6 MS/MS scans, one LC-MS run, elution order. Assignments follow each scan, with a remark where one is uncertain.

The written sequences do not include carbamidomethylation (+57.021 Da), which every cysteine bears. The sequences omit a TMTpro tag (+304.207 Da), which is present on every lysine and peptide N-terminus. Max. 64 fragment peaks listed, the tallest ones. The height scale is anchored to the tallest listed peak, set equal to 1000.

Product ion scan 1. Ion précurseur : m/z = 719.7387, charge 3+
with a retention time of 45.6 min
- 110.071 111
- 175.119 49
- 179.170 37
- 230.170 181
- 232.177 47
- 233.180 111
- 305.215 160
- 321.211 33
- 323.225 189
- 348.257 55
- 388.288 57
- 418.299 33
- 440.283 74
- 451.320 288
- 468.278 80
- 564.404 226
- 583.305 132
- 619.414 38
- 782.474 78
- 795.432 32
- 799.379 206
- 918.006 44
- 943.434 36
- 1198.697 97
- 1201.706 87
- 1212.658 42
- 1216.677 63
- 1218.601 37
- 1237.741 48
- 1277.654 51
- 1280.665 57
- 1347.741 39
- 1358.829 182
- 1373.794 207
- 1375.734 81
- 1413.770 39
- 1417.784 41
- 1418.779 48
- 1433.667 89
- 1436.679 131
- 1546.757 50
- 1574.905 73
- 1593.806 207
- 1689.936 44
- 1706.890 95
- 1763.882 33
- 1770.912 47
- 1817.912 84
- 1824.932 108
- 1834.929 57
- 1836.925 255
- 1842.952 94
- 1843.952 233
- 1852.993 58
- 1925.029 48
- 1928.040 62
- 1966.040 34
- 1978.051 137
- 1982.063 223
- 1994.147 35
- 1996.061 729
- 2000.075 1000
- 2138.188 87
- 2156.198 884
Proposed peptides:
1. YDTDGSKW[Dioxidation]IK	probable, 90%
Bonds covered: 7 of 9 | Organism: Rattus norvegicus
Annotated peaks:
- 110.071 111 [?]
- 175.119 49 [?]
- 179.170 37 [?]
- 230.170 181 [?]
- 232.177 47 [?]
- 233.180 111 [?]
- 305.215 160 [tag ion]
- 321.211 33 [?]
- 323.225 189 [?]
- 348.257 55 [?]
- 388.288 57 [?]
- 418.299 33 [?]
- 440.283 74 [a1]
- 451.320 288 [y1]
- 468.278 80 [b1]
- 564.404 226 [y2]
- 583.305 132 [b2]
- 619.414 38 [?]
- 782.474 78 [y3]
- 795.432 32 [int. GSKW[Dioxidation]]
- 799.379 206 [b4]
- 918.006 44 [?]
- 943.434 36 [b6]
- 1198.697 97 [?]
- 1201.706 87 [?]
- 1212.658 42 [?]
- 1216.677 63 [?]
- 1218.601 37 [?]
- 1237.741 48 [?]
- 1277.654 51 [?]
- 1280.665 57 [?]
- 1347.741 39 [a7]
- 1358.829 182 [y6]
- 1373.794 207 [?]
- 1375.734 81 [b7]
- 1413.770 39 [?]
- 1417.784 41 [?]
- 1418.779 48 [?]
- 1433.667 89 [?]
- 1436.679 131 [?]
- 1546.757 50 [?]
- 1574.905 73 [y8]
- 1593.806 207 [b8]
- 1689.936 44 [y9]
- 1706.890 95 [b9]
- 1763.882 33 [?]
- 1770.912 47 [?]
- 1817.912 84 [?]
- 1824.932 108 [?]
- 1834.929 57 [?]
- 1836.925 255 [?]
- 1842.952 94 [?]
- 1843.952 233 [?]
- 1852.993 58 [?]
- 1925.029 48 [?]
- 1928.040 62 [?]
- 1966.040 34 [?]
- 1978.051 137 [?]
- 1982.063 223 [?]
- 1994.147 35 [?]
- 1996.061 729 [?]
- 2000.075 1000 [?]
- 2138.188 87 [?]
- 2156.198 884 [?]

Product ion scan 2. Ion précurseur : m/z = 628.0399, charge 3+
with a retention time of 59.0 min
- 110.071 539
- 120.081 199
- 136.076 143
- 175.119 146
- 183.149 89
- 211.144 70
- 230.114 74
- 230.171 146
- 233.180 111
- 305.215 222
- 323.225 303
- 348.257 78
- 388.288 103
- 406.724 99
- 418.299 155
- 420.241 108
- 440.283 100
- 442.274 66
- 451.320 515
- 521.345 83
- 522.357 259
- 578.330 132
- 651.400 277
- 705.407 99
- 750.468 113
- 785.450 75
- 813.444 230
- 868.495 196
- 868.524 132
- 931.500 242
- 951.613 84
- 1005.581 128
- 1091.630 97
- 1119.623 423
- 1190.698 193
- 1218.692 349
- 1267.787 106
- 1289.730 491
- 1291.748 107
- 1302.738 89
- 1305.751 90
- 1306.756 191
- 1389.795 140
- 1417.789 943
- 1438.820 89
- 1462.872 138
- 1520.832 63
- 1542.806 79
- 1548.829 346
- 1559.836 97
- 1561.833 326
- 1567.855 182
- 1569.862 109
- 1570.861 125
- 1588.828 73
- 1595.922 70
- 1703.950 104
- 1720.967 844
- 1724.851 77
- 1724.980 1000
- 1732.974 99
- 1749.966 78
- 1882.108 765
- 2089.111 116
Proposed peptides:
1. DVKPENFLVGR	favoured, 70%
Annotated peaks:
- 110.071 539 [?]
- 120.081 199 [imm(F)]
- 136.076 143 [?]
- 175.119 146 [y1]
- 183.149 89 [?]
- 211.144 70 [?]
- 230.114 74 [?]
- 230.171 146 [?]
- 233.180 111 [?]
- 305.215 222 [tag ion]
- 323.225 303 [?]
- 348.257 78 [?]
- 388.288 103 [?]
- 406.724 99 [?]
- 418.299 155 [?]
- 420.241 108 [b1]
- 440.283 100 [?]
- 442.274 66 [?]
- 451.320 515 [?]
- 521.345 83 [?]
- 522.357 259 [?]
- 578.330 132 [?]
- 651.400 277 [?]
- 705.407 99 [y6]
- 750.468 113 [?]
- 785.450 75 [?]
- 813.444 230 [?]
- 868.495 196 [?]
- 868.524 132 [?]
- 931.500 242 [y8]
- 951.613 84 [b3]
- 1005.581 128 [?]
- 1091.630 97 [?]
- 1119.623 423 [?]
- 1190.698 193 [?]
- 1218.692 349 [?]
- 1267.787 106 [?]
- 1289.730 491 [?]
- 1291.748 107 [b6]
- 1302.738 89 [?]
- 1305.751 90 [?]
- 1306.756 191 [?]
- 1389.795 140 [?]
- 1417.789 943 [?]
- 1438.820 89 [b7]
- 1462.872 138 [y10]
- 1520.832 63 [?]
- 1542.806 79 [?]
- 1548.829 346 [?]
- 1559.836 97 [?]
- 1561.833 326 [?]
- 1567.855 182 [?]
- 1569.862 109 [?]
- 1570.861 125 [?]
- 1588.828 73 [?]
- 1595.922 70 [?]
- 1703.950 104 [?]
- 1720.967 844 [?]
- 1724.851 77 [?]
- 1724.980 1000 [?]
- 1732.974 99 [?]
- 1749.966 78 [?]
- 1882.108 765 [precursor]
- 2089.111 116 [?]

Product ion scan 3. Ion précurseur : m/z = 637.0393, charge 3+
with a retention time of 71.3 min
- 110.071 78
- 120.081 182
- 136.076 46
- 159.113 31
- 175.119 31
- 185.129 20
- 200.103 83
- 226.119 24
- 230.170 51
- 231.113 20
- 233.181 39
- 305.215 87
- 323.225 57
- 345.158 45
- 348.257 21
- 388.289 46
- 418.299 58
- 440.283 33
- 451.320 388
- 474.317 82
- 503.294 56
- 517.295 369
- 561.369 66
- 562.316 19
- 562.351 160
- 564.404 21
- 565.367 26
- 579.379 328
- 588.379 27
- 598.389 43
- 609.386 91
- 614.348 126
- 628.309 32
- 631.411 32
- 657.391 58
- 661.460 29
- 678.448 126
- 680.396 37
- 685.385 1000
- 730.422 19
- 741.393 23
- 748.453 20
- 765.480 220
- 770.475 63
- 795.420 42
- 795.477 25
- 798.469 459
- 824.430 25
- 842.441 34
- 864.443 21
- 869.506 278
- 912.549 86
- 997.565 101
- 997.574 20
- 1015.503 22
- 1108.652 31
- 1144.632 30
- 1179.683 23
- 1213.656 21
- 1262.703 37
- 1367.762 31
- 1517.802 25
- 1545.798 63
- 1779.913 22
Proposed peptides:
1. PDPAIAQFSVQK	secure, 99%
Bonds covered: 10 of 11 | Organism: Rattus norvegicus
Annotated peaks:
- 110.071 78 [?]
- 120.081 182 [imm(F)]
- 136.076 46 [?]
- 159.113 31 [?]
- 175.119 31 [?]
- 185.129 20 [int. AI]
- 200.103 83 [int. AQ]
- 226.119 24 [?]
- 230.170 51 [?]
- 231.113 20 [?]
- 233.181 39 [?]
- 305.215 87 [tag ion]
- 323.225 57 [?]
- 345.158 45 [?]
- 348.257 21 [?]
- 388.289 46 [?]
- 418.299 58 [?]
- 440.283 33 [?]
- 451.320 388 [y1]
- 474.317 82 [?]
- 503.294 56 [?]
- 517.295 369 [b2]
- 561.369 66 [y2-18]
- 562.316 19 [?]
- 562.351 160 [y2-17]
- 564.404 21 [?]
- 565.367 26 [?]
- 579.379 328 [y2]
- 588.379 27 [?]
- 598.389 43 [?]
- 609.386 91 [?]
- 614.348 126 [b3]
- 628.309 32 [?]
- 631.411 32 [?]
- 657.391 58 [a4]
- 661.460 29 [?]
- 678.448 126 [y3]
- 680.396 37 [?]
- 685.385 1000 [b4]
- 730.422 19 [?]
- 741.393 23 [?]
- 748.453 20 [y4-17]
- 765.480 220 [y4]
- 770.475 63 [a5]
- 795.420 42 [?]
- 795.477 25 [?]
- 798.469 459 [b5]
- 824.430 25 [?]
- 842.441 34 [?]
- 864.443 21 [?]
- 869.506 278 [b6]
- 912.549 86 [y5]
- 997.565 101 [b7]
- 997.574 20 [?]
- 1015.503 22 [?]
- 1108.652 31 [?]
- 1144.632 30 [b8]
- 1179.683 23 [?]
- 1213.656 21 [b9-18]
- 1262.703 37 [?]
- 1367.762 31 [?]
- 1517.802 25 [?]
- 1545.798 63 [?]
- 1779.913 22 [?]

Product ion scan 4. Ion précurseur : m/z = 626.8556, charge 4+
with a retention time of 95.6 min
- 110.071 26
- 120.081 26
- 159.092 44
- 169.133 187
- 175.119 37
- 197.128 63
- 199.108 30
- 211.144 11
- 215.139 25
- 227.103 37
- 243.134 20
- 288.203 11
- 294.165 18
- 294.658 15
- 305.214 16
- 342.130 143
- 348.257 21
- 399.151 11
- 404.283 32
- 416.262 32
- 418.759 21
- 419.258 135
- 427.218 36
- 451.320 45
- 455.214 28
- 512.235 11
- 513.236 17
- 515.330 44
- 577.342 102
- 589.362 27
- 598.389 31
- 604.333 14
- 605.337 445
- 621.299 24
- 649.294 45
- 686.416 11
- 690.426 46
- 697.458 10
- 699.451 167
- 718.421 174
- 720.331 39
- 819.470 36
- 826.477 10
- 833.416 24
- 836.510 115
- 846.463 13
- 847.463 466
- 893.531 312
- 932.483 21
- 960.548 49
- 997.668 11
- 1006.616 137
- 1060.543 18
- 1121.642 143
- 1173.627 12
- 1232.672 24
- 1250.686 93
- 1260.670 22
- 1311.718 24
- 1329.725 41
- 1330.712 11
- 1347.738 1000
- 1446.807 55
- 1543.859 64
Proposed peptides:
1. NWIEIPVPEDIGHALVQIR picked at isotope +1	secure, 99%
Bonds covered: 17 of 18 | Organism: Rattus norvegicus
Annotated peaks:
- 110.071 26 [imm(H)]
- 120.081 26 [?]
- 159.092 44 [imm(W)]
- 169.133 187 [int. PV-28]
- 175.119 37 [y1]
- 197.128 63 [int. PV]
- 199.108 30 [int. PE-28]
- 211.144 11 [int. IP]
- 215.139 25 [int. IE-28]
- 227.103 37 [int. PE]
- 243.134 20 [int. IE]
- 288.203 11 [y2]
- 294.165 18 [?]
- 294.658 15 [?]
- 305.214 16 [tag ion]
- 342.130 143 [int. PED]
- 348.257 21 [?]
- 399.151 11 [?]
- 404.283 32 [?]
- 416.262 32 [y3]
- 418.759 21 [y7^2]
- 419.258 135 [b1]
- 427.218 36 [?]
- 451.320 45 [?]
- 455.214 28 [int. PEDI]
- 512.235 11 [int. PEDIG]
- 513.236 17 [int. PEDIG 13C]
- 515.330 44 [y4]
- 577.342 102 [a2]
- 589.362 27 [?]
- 598.389 31 [?]
- 604.333 14 [?]
- 605.337 445 [b2]
- 621.299 24 [?]
- 649.294 45 [int. PEDIGH]
- 686.416 11 [?]
- 690.426 46 [a3]
- 697.458 10 [?]
- 699.451 167 [y6]
- 718.421 174 [b3]
- 720.331 39 [?]
- 819.470 36 [a4]
- 826.477 10 [?]
- 833.416 24 [?]
- 836.510 115 [y7]
- 846.463 13 [?]
- 847.463 466 [b4]
- 893.531 312 [y8]
- 932.483 21 [?]
- 960.548 49 [b5]
- 997.668 11 [?]
- 1006.616 137 [y9]
- 1060.543 18 [?]
- 1121.642 143 [y10]
- 1173.627 12 [?]
- 1232.672 24 [y11-18]
- 1250.686 93 [y11]
- 1260.670 22 [?]
- 1311.718 24 [?]
- 1329.725 41 [y12-18]
- 1330.712 11 [y12-17]
- 1347.738 1000 [y12]
- 1446.807 55 [y13]
- 1543.859 64 [y14]

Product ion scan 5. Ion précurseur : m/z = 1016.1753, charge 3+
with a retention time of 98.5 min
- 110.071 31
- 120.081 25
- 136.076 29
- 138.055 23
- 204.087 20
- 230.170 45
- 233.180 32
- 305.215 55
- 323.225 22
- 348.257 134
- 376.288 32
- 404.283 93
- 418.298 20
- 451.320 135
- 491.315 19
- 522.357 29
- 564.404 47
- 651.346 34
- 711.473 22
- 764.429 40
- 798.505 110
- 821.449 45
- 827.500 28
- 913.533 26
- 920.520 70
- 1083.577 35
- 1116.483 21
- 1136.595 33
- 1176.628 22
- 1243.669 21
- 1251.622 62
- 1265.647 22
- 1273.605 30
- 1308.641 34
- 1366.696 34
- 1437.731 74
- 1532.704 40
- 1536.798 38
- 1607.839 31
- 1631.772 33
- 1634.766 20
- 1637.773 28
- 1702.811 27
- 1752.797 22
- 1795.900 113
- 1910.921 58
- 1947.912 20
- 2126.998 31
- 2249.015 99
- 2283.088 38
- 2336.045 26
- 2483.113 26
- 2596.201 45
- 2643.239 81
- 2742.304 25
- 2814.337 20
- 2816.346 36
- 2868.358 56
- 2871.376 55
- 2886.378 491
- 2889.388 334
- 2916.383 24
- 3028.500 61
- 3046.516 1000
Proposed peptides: no confident match

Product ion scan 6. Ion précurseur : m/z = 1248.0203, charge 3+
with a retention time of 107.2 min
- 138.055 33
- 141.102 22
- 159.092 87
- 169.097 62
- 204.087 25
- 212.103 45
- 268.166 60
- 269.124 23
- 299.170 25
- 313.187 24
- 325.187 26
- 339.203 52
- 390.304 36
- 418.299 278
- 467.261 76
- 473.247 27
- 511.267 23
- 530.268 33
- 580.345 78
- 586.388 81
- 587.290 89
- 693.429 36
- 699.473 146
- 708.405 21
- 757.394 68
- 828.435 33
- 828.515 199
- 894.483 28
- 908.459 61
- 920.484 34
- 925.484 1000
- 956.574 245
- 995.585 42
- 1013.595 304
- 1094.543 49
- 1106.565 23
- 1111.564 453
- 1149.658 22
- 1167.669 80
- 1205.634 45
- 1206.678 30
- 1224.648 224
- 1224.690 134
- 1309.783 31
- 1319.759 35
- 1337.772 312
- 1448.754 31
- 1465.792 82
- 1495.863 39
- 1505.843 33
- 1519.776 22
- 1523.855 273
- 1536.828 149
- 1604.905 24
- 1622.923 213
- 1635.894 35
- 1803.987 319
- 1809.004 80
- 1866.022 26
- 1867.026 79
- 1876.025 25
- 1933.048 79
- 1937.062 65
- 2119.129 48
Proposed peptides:
1. LPALEQGPGGLWVWGAPAVAQLLWPAGLGGPGGSR picked at isotope +2	secure, 99%
Bonds covered: 25 of 34
Annotated peaks:
- 138.055 33 [?]
- 141.102 22 [int. PA-28]
- 159.092 87 [imm(W)]
- 169.097 62 [int. PA]
- 204.087 25 [?]
- 212.103 45 [int. GPG]
- 268.166 60 [int. PAV]
- 269.124 23 [int. GPGG]
- 299.170 25 [int. VAQ]
- 313.187 24 [int. AQL]
- 325.187 26 [int. PGGL]
- 339.203 52 [int. APAV]
- 390.304 36 [a1]
- 418.299 278 [b1]
- 467.261 76 [int. PAVAQ]
- 473.247 27 [y5]
- 511.267 23 [int. PGGLW]
- 530.268 33 [y6]
- 580.345 78 [int. PAVAQL]
- 586.388 81 [b3]
- 587.290 89 [y7]
- 693.429 36 [?]
- 699.473 146 [b4]
- 708.405 21 [?]
- 757.394 68 [y9]
- 828.435 33 [y10]
- 828.515 199 [b5]
- 894.483 28 [?]
- 908.459 61 [y11-17]
- 920.484 34 [?]
- 925.484 1000 [y11]
- 956.574 245 [b6]
- 995.585 42 [b7-18]
- 1013.595 304 [b7]
- 1094.543 49 [y12-17]
- 1106.565 23 [?]
- 1111.564 453 [y12]
- 1149.658 22 [b9-18]
- 1167.669 80 [b9]
- 1205.634 45 [?]
- 1206.678 30 [b10-18]
- 1224.648 224 [y13]
- 1224.690 134 [b10]
- 1309.783 31 [a11]
- 1319.759 35 [b11-18]
- 1337.772 312 [b11]
- 1448.754 31 [y15-17]
- 1465.792 82 [y15]
- 1495.863 39 [a12]
- 1505.843 33 [b12-18]
- 1519.776 22 [?]
- 1523.855 273 [b12]
- 1536.828 149 [y16]
- 1604.905 24 [b13-18]
- 1622.923 213 [b13]
- 1635.894 35 [y17]
- 1803.987 319 [y19]
- 1809.004 80 [b14]
- 1866.022 26 [b15]
- 1867.026 79 [b15 13C]
- 1876.025 25 [?]
- 1933.048 79 [?]
- 1937.062 65 [b16]
- 2119.129 48 [?]

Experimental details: Taxon: Rattus norvegicus. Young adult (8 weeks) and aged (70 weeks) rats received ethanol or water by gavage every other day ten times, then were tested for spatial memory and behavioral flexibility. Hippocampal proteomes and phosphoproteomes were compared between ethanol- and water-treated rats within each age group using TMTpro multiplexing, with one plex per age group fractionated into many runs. Recorded for this sample: material: hippocampus; time: aged (70 weeks old at start); tmt mix: ethanol gavage and water gavage rats; fraction: 7. Protein cleavage by trypsin. The mass spectrometer used for acquisition was Q Exactive HF.